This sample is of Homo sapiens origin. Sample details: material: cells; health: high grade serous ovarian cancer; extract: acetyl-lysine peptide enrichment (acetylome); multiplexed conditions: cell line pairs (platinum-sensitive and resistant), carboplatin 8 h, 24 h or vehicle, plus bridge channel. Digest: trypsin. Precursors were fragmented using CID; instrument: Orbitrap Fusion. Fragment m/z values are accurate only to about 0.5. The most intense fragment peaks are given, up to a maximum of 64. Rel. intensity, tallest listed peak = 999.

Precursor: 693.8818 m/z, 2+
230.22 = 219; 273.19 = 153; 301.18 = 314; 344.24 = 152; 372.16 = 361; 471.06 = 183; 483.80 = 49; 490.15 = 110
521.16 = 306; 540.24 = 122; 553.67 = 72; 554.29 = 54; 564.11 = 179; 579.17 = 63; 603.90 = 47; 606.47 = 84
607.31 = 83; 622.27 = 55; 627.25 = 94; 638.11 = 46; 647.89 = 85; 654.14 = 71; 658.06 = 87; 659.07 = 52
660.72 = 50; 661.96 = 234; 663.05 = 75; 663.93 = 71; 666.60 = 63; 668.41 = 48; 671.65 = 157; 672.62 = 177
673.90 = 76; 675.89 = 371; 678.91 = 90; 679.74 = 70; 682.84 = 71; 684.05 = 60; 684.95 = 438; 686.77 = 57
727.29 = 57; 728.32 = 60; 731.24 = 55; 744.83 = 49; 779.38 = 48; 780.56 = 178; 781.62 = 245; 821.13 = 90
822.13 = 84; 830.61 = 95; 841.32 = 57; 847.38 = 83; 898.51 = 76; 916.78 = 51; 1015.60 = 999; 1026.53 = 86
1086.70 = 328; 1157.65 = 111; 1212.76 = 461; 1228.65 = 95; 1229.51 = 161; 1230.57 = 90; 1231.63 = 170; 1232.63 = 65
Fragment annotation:
mz,ion
847.38,y7
1015.60,y9
1086.70,y10
301.18,b1
372.16,b2
540.24,b4
627.25,b5
728.32,b6
898.51,b7
1026.53,b8
1212.76,b10
344.24,a2
273.19,a1 or y2-NH3
684.95,prec-H2O^2
Rank 1: [TMT6plex]-AAPASTK[Acetyl]QADR
Conf.: 0.99
PTMs: a TMT 6/10/11-plex tag on the N-terminus and acetylation on K7
Calculated mass: 1385.7466 Da
Error: +1.8 ppm
Share of listed intensity explained: 42%
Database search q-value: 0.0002
Organism: Homo sapiens
Measured neutral mass: 1385.749 Da
Order taken from the database: P3-A4, A9-D10